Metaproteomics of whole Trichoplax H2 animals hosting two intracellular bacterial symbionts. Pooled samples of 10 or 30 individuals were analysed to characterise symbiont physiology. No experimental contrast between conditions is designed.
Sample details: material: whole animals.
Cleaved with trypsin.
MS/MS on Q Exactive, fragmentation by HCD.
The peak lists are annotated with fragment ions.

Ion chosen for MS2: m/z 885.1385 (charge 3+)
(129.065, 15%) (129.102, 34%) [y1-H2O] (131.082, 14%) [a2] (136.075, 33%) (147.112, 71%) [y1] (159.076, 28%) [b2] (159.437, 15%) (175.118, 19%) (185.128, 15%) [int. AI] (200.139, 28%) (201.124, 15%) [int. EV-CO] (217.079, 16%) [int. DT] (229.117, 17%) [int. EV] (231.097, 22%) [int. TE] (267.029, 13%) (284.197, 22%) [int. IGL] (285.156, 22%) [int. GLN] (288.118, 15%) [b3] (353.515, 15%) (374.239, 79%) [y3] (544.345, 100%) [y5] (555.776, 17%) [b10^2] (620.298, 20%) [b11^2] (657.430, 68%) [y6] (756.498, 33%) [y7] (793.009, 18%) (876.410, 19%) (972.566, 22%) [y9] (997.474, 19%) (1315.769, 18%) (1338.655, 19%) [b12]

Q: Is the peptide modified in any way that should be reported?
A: No reportable modification.

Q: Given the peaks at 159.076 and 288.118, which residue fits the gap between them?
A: They sit 129.042 apart, and that matches glutamate (E) (residue mass 129.043).

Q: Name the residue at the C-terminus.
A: K, lysine.

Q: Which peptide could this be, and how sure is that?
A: SAEFFKDTAIEVLTESEVIGLNIK
Confidence: 0.99